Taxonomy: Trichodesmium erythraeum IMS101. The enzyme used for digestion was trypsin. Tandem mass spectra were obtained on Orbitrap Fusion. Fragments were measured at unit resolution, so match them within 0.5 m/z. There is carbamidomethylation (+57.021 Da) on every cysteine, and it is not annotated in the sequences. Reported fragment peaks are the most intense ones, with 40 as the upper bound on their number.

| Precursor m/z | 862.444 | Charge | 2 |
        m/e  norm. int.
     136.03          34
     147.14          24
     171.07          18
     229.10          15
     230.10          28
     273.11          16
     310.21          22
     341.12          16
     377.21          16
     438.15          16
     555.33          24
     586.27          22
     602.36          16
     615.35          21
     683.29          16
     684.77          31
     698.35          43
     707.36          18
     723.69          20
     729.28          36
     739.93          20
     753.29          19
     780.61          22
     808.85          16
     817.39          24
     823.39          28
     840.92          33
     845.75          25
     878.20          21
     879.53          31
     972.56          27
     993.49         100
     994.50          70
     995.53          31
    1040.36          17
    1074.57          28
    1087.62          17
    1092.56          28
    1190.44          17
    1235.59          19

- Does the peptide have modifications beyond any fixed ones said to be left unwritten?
  No modifications to list.

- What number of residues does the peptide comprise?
  The peptide is 15 residues long.

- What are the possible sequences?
  1) GATFLFDHQGNLLYK, probability 99%

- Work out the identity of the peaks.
  136.03 [immonium Y] | 1074.57 [b10] | 230.10 [b3] | 972.56 [y8] | 147.14 [y1] | 310.21 [y2] | 707.36 [y6] | 1087.62 [y9] | 377.21 [b4]

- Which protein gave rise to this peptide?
  AhpC/TSA antioxidant enzyme (Tery_4161, Q10X57), residues 219 to 233.